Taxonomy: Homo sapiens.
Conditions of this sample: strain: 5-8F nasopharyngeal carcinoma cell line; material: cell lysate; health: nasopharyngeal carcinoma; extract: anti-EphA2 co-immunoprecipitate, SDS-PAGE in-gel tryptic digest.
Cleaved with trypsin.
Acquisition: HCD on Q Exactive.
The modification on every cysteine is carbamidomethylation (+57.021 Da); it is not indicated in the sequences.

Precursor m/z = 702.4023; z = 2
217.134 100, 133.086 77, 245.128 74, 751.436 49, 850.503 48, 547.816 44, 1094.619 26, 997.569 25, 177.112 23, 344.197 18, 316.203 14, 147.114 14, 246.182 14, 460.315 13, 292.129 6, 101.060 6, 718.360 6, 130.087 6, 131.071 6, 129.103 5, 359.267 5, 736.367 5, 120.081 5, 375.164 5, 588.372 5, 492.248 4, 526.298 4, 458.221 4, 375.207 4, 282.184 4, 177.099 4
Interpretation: [-17.0265]-QVVPFVYQTIVK
Estimated confidence: confident, 99%
Lower-ranked matches: nothing close
Modified residues: cyclisation to pyroglutamate on the N-terminus; Chemical formula: C69H106N14O17; Bond coverage: 9 of 11; Protein: 5'-3' exoribonuclease 1 (XRN1, Q8IZH2); Residues: 823-834; Precursor neutral mass: 1402.790 Da; Order not fixed by the main ion series: Q1-V3
Peak assignments: imm. F = 120.081, y1-H2O+ = 129.103, y1-NH3+ = 130.087, y1+ = 147.114, int PF-CO = 217.134, int PF = 245.128, y2+ = 246.182, a3+ = 282.184, int YQ = 292.129, int VPF = 344.197, y3+ = 359.267, y4+ = 460.315, int VYQT = 492.248, y9++ = 547.816, y5+ = 588.372, int PFVYQT = 736.367, y6+ = 751.436, y7+ = 850.503, y8+ = 997.569, y9+ = 1094.619